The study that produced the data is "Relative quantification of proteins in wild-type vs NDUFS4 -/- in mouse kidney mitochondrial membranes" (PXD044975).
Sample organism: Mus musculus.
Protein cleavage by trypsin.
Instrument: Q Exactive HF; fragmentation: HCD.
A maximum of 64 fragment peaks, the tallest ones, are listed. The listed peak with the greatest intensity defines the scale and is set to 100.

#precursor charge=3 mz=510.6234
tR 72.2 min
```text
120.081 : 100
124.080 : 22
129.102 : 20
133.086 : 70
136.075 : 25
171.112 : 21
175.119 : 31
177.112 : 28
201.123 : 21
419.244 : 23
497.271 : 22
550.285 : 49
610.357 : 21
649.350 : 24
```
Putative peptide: NPTALLLSAVMMLR (fairly high)
Modified residues: none; Chemical formula: C67H120N18O18S2; Share of listed intensity explained: 36%; Backbone bonds with an ion: 6 of 13; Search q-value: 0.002; Taxon: Mus musculus; Measured neutral mass: 1528.848 Da
Fragment matches:
175.12  y1
419.24  y3
550.29  y4
649.35  y5
497.27  b5
610.36  b6